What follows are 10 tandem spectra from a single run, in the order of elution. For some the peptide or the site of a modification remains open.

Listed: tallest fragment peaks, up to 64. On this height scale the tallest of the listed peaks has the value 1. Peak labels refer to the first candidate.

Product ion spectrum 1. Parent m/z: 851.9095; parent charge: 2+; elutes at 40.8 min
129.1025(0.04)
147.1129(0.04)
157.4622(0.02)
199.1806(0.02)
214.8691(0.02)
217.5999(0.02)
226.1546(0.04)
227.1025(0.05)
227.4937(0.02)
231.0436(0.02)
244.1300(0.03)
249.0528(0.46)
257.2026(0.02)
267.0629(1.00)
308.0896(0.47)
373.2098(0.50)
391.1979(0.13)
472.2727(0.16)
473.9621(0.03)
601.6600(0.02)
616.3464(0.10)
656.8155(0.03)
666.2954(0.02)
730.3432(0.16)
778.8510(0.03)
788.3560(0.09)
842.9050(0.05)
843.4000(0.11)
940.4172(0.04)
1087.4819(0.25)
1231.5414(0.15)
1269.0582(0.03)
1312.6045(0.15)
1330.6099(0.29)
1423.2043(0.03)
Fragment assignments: 147.1129 = y1, 373.2098 = y3, 472.2727 = y4, 1087.4819 = y9, 1312.6045 = y11, 656.8155 = y11^2, 730.3432 = y12^2, 244.1300 = b2, 391.1979 = b3, 616.3464 = b5, 1231.5414 = b10, 1330.6099 = b11, 778.8510 = b13^2, 129.1025 = y1-H2O, 227.1025 = b2-NH3, 842.9050 = parent-H2O^2, 843.4000 = parent-NH3^2, 226.1546 = int(PK)
Potential peptides:
1. KDFPKPENC[Carbamidomethyl]DVPEK - probable, 90%
Explained intensity: 50%
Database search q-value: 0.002
Protein's organism: Ixodes scapularis
Specificity: one end was not made by the enzyme

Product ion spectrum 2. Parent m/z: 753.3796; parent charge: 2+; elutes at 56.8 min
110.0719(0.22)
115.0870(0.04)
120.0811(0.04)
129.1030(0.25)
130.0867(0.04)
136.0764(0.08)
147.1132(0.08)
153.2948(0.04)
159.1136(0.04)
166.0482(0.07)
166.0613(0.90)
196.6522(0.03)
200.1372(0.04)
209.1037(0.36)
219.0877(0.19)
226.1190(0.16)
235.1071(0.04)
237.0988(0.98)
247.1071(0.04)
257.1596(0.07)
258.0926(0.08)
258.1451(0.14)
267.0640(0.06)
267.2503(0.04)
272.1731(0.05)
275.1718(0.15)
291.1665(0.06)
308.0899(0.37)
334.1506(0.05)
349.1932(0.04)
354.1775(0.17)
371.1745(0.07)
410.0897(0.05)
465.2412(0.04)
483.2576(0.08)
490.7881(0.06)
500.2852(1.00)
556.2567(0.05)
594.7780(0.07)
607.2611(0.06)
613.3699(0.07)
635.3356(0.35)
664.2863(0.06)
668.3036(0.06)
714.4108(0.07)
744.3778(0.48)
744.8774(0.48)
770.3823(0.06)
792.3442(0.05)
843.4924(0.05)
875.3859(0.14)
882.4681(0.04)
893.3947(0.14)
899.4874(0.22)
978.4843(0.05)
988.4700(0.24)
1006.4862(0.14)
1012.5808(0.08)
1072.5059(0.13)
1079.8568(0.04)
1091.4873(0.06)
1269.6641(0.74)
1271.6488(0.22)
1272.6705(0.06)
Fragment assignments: 147.1132 = y1, 275.1718 = y2, 500.2852 = y4, 613.3699 = y5, 714.4108 = y6, 899.4874 = y8, 1012.5808 = y9, 1269.6641 = y11, 635.3356 = y11^2, 166.0613 = b1, 237.0988 = b2, 334.1506 = b3, 607.2611 = b5, 664.2863 = b6, 792.3442 = b7, 893.3947 = b8, 1006.4862 = b9, 129.1030 = y1-H2O, 130.0867 = y1-NH3, 257.1596 = y2-H2O, 258.1451 = y2-NH3, 483.2576 = y4-NH3, 349.1932 = y6-NH3^2, 882.4681 = y8-NH3, 219.0877 = b2-H2O, 875.3859 = b8-H2O, 988.4700 = b9-H2O, 209.1037 = a2, 978.4843 = a9, 744.3778 = parent-H2O^2, 744.8774 = parent-NH3^2, 226.1190 = int(PQ), 258.0926 = int(PC[Carbamidomethyl]), 354.1775 = int(PQQ), 371.1745 = int(PC[Carbamidomethyl]L), 556.2567 = int(PC[Carbamidomethyl]LGQ), 110.0719 = imm H
Potential peptides:
1. [Formyl]-HAPC[Carbamidomethyl]LGQTLPQQK - likely, 80%

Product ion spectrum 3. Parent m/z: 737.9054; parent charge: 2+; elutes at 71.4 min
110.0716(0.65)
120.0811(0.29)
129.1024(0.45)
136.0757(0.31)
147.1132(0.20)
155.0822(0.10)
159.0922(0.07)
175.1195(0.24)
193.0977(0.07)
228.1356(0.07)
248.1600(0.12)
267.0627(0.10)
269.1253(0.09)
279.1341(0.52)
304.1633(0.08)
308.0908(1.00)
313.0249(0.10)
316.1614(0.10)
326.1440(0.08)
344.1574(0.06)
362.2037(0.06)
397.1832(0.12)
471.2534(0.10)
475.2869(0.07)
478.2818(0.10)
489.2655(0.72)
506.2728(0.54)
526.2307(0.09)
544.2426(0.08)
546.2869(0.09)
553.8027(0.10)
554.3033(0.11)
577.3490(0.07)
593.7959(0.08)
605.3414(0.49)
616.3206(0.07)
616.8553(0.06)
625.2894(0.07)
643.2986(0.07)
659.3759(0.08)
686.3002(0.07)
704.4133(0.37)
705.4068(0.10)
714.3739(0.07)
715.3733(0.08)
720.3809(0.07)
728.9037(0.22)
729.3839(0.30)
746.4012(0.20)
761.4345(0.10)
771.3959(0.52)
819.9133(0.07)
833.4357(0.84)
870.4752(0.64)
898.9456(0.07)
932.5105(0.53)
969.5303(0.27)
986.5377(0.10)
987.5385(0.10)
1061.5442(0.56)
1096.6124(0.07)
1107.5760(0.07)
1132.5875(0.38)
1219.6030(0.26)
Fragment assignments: 147.1132 = y1, 248.1600 = y2, 489.2655 = y5, 714.3739 = y7, 771.3959 = y8, 870.4752 = y9, 969.5303 = y10, 553.8027 = y11^2, 506.2728 = b4, 605.3414 = b5, 704.4133 = b6, 761.4345 = b7, 986.5377 = b9, 129.1024 = y1-H2O, 471.2534 = y5-H2O, 577.3490 = a5, 728.9037 = parent-H2O^2, 729.3839 = parent-NH3^2, 110.0716 = imm H, 554.3033 = y11^2 M+1, 987.5385 = b9 M+1
Potential peptides:
1. [Formyl]-LLNHVVGPQPGSTK - likely, 80%

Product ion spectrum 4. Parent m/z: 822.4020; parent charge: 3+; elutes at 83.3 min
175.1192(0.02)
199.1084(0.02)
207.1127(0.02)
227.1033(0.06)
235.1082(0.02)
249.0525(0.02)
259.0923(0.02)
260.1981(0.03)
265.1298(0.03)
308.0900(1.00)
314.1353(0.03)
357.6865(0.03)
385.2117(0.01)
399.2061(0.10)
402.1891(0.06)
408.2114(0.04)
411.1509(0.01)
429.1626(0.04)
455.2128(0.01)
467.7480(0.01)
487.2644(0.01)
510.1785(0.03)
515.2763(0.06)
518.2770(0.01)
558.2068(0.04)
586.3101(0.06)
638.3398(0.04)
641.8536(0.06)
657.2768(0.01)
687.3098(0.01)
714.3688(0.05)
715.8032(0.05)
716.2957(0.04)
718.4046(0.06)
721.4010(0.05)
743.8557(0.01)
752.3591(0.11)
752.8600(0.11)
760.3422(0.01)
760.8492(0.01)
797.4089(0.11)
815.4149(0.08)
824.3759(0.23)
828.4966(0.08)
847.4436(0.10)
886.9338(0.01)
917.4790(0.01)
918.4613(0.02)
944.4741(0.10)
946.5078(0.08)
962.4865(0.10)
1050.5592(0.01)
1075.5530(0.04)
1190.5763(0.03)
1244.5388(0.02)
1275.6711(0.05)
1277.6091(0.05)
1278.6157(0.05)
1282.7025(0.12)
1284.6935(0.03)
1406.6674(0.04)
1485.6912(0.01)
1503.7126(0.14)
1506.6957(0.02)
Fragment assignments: 260.1981 = y2, 518.2770 = y4, 718.4046 = y6, 847.4436 = y7, 946.5078 = y8, 1075.5530 = y9, 1190.5763 = y10, 1277.6091 = y11, 1406.6674 = y12, 1503.7126 = y13, 752.3591 = y13^2, 265.1298 = b2, 402.1891 = b3, 515.2763 = b4, 586.3101 = b5, 714.3688 = b6, 357.6865 = b6^2, 815.4149 = b7, 408.2114 = b7^2, 962.4865 = b8, 760.3422 = b13^2, 1485.6912 = y13-H2O, 743.8557 = y13-NH3^2, 797.4089 = b7-H2O, 399.2061 = b7-H2O^2, 944.4741 = b8-H2O, 687.3098 = b12-NH3^2, 314.1353 = int(PES), 429.1626 = int(PESD), 558.2068 = int(PESDE), 657.2768 = int(PESDEV), 752.8600 = y13^2 M+1, 760.8492 = b13^2 M+1, 1278.6157 = y11 M+1
Potential peptides:
1. [Formyl]-VHHIAQTFPESDEVESLEELK - probable, 85%
Explained intensity: 47%
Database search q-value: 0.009

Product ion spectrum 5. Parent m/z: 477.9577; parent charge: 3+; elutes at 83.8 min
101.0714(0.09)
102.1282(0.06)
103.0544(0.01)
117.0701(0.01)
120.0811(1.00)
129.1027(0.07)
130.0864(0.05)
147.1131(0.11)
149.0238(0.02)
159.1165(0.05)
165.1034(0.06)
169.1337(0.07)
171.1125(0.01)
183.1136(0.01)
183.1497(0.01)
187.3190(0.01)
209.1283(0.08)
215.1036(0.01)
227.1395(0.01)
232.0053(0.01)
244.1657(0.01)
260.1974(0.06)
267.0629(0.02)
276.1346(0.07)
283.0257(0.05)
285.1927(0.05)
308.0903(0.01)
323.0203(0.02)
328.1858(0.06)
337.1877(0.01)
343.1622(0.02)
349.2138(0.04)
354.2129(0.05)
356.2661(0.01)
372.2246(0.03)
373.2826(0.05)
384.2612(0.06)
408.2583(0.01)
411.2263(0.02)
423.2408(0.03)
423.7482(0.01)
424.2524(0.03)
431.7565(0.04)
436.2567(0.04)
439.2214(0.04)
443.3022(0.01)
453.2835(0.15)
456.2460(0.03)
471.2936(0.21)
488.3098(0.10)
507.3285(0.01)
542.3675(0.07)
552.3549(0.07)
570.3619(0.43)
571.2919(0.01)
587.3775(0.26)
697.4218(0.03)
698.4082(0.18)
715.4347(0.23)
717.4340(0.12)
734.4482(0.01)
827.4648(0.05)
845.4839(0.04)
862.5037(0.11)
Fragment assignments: 147.1131 = y1, 587.3775 = y5, 715.4347 = y6, 862.5037 = y7, 431.7565 = y7^2, 285.1927 = b3, 384.2612 = b4, 471.2936 = b5, 570.3619 = b6, 717.4340 = b7, 845.4839 = b8, 129.1027 = y1-H2O, 130.0864 = y1-NH3, 697.4218 = y6-H2O, 698.4082 = y6-NH3, 349.2138 = y6-H2O^2, 453.2835 = b5-H2O, 552.3549 = b6-H2O, 356.2661 = a4, 542.3675 = a6, 276.1346 = int(FQ), 328.1858 = int(DLV), 101.0714 = imm Q, 120.0811 = imm F
Potential peptides:
1. KGVVSVFQLDLVK - likely, 75%

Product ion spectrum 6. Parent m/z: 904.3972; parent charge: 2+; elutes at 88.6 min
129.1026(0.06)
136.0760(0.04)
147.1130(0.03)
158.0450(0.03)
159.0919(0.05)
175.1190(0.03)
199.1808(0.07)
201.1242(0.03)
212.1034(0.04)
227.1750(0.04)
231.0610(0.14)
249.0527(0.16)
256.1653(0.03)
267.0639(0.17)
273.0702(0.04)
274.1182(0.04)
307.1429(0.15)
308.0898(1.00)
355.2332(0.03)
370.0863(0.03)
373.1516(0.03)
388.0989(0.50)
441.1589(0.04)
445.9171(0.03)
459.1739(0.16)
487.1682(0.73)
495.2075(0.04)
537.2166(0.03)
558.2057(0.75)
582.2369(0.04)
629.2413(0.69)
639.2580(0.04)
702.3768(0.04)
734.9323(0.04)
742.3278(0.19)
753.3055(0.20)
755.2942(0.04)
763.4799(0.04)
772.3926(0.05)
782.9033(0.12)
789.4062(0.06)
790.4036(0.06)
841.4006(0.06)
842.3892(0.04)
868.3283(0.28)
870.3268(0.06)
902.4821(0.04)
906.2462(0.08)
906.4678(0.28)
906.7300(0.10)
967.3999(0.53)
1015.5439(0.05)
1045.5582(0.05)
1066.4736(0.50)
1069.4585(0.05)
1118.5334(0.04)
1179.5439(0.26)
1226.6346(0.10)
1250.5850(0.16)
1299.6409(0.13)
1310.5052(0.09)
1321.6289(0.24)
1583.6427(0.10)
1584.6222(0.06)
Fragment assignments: 147.1130 = y1, 307.1429 = y2, 495.2075 = y4, 582.2369 = y5, 639.2580 = y6, 753.3055 = y7, 868.3283 = y8, 967.3999 = y9, 1066.4736 = y10, 1179.5439 = y11, 1250.5850 = y12, 1321.6289 = y13, 487.1682 = b4, 558.2057 = b5, 629.2413 = b6, 742.3278 = b7, 841.4006 = b8, 129.1026 = y1-H2O, 231.0610 = a2, 459.1739 = a4, 256.1653 = int(IAA), 355.2332 = int(AALV)
Potential peptides:
1. [Formyl]-DDDIAALVVDNGSGMC[Carbamidomethyl]K - probable, 85%
Explained intensity: 56%
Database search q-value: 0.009

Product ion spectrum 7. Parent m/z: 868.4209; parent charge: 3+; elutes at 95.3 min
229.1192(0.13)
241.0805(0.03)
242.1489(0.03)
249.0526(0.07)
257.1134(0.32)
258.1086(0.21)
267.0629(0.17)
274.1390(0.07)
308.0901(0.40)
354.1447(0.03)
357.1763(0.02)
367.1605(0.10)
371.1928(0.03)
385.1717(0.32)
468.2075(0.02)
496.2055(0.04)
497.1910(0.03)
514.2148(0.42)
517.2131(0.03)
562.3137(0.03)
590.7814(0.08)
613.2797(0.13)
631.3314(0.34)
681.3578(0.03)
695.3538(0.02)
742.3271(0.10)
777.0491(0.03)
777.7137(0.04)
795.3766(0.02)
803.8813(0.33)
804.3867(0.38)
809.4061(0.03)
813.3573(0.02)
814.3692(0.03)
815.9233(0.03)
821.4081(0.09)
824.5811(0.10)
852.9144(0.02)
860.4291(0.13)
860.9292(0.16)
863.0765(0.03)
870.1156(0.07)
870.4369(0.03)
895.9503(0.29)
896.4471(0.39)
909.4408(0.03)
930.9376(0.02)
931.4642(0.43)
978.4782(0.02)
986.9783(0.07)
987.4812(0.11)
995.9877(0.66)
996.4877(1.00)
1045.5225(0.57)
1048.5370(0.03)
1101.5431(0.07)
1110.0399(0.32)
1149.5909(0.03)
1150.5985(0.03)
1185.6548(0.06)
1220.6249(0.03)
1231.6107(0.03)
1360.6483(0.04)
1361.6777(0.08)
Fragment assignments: none made
Potential peptides: not identified

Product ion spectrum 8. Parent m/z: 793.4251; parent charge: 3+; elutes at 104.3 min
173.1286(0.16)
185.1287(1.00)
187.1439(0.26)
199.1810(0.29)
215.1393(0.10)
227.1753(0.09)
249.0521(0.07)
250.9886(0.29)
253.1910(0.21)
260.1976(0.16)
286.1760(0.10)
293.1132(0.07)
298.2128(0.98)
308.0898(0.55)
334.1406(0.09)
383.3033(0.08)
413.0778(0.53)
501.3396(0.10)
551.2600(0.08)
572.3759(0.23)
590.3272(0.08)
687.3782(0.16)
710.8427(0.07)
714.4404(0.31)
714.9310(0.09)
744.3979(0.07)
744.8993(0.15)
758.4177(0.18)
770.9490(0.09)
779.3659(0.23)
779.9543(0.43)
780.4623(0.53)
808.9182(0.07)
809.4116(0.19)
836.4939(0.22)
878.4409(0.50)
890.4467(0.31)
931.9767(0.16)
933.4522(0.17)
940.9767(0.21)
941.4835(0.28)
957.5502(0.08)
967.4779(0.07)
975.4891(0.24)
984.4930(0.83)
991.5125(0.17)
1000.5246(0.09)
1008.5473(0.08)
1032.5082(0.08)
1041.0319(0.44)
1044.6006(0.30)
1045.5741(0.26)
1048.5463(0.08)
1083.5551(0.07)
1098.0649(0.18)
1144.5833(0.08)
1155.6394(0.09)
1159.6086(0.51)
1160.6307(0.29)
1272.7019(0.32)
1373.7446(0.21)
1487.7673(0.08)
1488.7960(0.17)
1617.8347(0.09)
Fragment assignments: 260.1976 = y2, 187.1439 = y3^2, 501.3396 = y4, 572.3759 = y5, 957.5502 = y8, 1159.6086 = y10, 1272.7019 = y11, 1373.7446 = y12, 687.3782 = y12^2, 1487.7673 = y13, 744.3979 = y13^2, 808.9182 = y14^2, 890.4467 = y15^2, 940.9767 = y16^2, 984.4930 = y17^2, 1041.0319 = y18^2, 185.1287 = b2, 298.2128 = b3, 931.9767 = y16-H2O^2, 975.4891 = y17-H2O^2, 1032.5082 = y18-NH3^2, 199.1810 = int(LL-CO), 215.1393 = int(TL), 227.1753 = int(LL), 293.1132 = int(YE), 941.4835 = y16^2 M+1
Potential peptides:
1. LALLSTYENTLDSTFHAQLLK - likely, 75%

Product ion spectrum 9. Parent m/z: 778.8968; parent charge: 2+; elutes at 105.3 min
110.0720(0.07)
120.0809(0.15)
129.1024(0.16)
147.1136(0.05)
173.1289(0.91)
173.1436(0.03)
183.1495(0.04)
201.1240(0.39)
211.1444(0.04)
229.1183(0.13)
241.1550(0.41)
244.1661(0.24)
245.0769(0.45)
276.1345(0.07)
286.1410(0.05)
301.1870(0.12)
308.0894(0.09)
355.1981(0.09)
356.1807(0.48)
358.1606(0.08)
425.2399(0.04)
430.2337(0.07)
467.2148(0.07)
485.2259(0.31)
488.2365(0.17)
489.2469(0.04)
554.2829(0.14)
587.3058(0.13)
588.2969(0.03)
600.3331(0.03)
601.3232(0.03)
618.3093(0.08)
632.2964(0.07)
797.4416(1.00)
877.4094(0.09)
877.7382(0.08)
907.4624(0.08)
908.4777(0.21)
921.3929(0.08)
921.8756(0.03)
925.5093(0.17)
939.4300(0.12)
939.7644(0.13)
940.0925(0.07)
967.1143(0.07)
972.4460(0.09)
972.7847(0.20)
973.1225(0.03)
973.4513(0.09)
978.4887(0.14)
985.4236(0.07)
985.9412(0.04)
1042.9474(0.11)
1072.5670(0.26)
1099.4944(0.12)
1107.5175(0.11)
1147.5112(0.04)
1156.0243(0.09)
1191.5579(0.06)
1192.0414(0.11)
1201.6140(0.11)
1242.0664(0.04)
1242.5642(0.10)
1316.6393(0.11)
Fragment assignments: 147.1136 = y1, 244.1661 = y2, 488.2365 = y4, 587.3058 = y5, 797.4416 = y7, 925.5093 = y8, 1072.5670 = y9, 1201.6140 = y10, 1316.6393 = y11, 241.1550 = b2, 356.1807 = b3, 485.2259 = b4, 632.2964 = b5, 129.1024 = y1-H2O, 355.1981 = y3-H2O, 908.4777 = y8-NH3, 467.2148 = b4-H2O, 183.1495 = int(PL-CO), 201.1240 = int(LD-CO), 211.1444 = int(PL), 229.1183 = int(LD), 245.0769 = int(DE), 276.1345 = int(FQ), 358.1606 = int(LDE), 425.2399 = int(PLVD), 554.2829 = int(PLVDE), 120.0809 = imm F
Potential peptides:
1. [Formyl]-VLDEFQPLVDEPK - probable, 85%
Explained intensity: 60%
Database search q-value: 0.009
Protein's organism: Oryctolagus cuniculus

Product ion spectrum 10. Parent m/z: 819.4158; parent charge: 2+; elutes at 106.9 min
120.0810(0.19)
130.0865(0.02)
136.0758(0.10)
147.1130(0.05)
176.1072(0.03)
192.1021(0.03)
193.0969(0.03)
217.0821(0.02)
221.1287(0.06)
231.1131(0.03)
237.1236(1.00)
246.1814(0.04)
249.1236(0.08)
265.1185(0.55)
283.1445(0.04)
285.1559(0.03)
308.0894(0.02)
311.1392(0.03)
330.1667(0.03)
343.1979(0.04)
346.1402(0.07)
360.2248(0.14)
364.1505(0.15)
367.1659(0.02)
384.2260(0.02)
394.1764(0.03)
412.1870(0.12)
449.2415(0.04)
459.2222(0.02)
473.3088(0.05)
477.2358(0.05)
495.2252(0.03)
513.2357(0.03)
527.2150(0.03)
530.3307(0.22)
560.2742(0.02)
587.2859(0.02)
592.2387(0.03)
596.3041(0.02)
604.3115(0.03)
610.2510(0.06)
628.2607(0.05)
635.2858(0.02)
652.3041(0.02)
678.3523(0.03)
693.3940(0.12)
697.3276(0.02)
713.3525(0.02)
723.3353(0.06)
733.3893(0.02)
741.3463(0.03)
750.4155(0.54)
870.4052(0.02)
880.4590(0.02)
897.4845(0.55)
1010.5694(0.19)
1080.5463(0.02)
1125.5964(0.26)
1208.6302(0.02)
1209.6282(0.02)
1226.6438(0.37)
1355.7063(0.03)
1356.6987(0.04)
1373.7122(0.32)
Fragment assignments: 147.1130 = y1, 246.1814 = y2, 360.2248 = y3, 473.3088 = y4, 530.3307 = y5, 693.3940 = y6, 750.4155 = y7, 897.4845 = y8, 449.2415 = y8^2, 1010.5694 = y9, 1125.5964 = y10, 1226.6438 = y11, 1373.7122 = y12, 265.1185 = b2, 412.1870 = b3, 513.2357 = b4, 628.2607 = b5, 741.3463 = b6, 130.0865 = y1-NH3, 343.1979 = y3-NH3, 733.3893 = y7-NH3, 880.4590 = y8-NH3, 1208.6302 = y11-H2O, 1355.7063 = y12-H2O, 678.3523 = y12-H2O^2, 394.1764 = b3-H2O, 495.2252 = b4-H2O, 610.2510 = b5-H2O, 723.3353 = b6-H2O, 870.4052 = b7-H2O, 237.1236 = a2, 713.3525 = a6, 217.0821 = int(TD), 221.1287 = int(FT-CO), 231.1131 = int(FT-H2O), 249.1236 = int(FT), 283.1445 = int(YF-CO), 285.1559 = int(GLN), 311.1392 = int(YF), 330.1667 = int(TDL), 346.1402 = int(FTD-H2O), 364.1505 = int(FTD), 384.2260 = int(GLNV), 477.2358 = int(FTDL), 527.2150 = int(YFTD), 120.0810 = imm F, 136.0758 = imm Y, 1209.6282 = y11-H2O M+1, 1356.6987 = y12-H2O M+1
Potential peptides:
1. TYFTDLFGYGLNVK - likely, 75%

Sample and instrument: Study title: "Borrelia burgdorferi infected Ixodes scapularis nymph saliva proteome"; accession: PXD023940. The study identifies saliva proteins secreted by Ixodes scapularis nymph ticks, uninfected or infected with Borrelia burgdorferi, to find candidates linked to Lyme disease transmission. Saliva was collected non-invasively from unfed nymphs, from nymphs fed on rabbits every 12 h through 72 h, and from replete-fed nymphs. Each time point was analysed by LC-MS/MS in triplicate. Sample details: organism: Ixodes scapularis; material: saliva. Proteolytic enzyme: trypsin. These spectra were measured on Q Exactive.